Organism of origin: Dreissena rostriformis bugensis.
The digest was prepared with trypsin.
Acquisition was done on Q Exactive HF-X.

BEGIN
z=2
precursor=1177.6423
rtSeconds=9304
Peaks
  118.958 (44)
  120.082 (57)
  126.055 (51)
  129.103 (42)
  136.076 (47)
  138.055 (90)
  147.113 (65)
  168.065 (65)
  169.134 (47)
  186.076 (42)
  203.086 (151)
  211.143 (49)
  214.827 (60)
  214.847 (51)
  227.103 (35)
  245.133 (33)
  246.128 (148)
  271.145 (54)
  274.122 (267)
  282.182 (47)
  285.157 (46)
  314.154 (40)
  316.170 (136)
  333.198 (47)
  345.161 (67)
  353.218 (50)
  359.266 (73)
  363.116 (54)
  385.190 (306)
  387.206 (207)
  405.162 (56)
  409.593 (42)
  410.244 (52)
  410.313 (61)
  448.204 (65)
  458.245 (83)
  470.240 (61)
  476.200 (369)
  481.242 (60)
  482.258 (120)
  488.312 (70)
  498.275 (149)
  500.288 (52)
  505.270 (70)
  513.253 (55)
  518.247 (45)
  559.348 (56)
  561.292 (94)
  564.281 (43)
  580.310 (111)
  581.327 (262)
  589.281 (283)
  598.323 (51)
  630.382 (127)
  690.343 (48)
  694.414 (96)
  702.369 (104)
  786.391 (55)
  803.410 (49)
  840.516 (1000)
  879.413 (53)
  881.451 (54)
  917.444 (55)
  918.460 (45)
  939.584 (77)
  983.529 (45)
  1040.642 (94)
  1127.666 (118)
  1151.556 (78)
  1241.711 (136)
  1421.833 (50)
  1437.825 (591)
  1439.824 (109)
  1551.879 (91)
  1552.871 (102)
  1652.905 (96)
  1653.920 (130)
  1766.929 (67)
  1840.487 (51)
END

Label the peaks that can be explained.
840.516 (y8); 1437.825 (y14); 476.200 (b4); 589.281 (b5); 274.122 (internal IC[Carbamidomethyl]); 581.327 (internal PIAAEV); 387.206 (internal IC[Carbamidomethyl]I); 203.086 (b2); 246.128 (internal IC[Carbamidomethyl]-CO); 1241.711 (y12); 316.170 (b3); 1653.920 (y16 M+1); 630.382 (y6); 482.258 (internal PIAAE); 1127.666 (y11); 702.369 (b6); 1552.871 (y15 M+1); 1652.905 (y16); 1040.642 (y10); 561.292 (a5); 1551.879 (y15); 939.584 (y9); 359.266 (y3); 488.312 (y4); 448.204 (a4); 147.113 (y1); 559.348 (y5); 405.162 (internal MIC[Carbamidomethyl]); 917.444 (b8); 500.288 (internal IC[Carbamidomethyl]II); 598.323 (internal PVNSTV); 353.218 (internal PIAA); 803.410 (b7); 211.143 (internal PI); 282.182 (internal PIA); 518.247 (internal MIC[Carbamidomethyl]I); 129.103 (y1-H2O); 245.133 (internal MI)

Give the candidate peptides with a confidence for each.
AMIC[Carbamidomethyl]IITNPVNSTVPIAAEVLK [0.99]

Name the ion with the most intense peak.
m/z 840.516 corresponds to y8, i.e. the last 8 residues (PIAAEVLK), charge 1+.

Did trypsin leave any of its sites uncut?
No, none.

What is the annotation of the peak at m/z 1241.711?
The signal at m/z 1241.711 corresponds to y12, namely the last 12 residues (NSTVPIAAEVLK), charge 1+.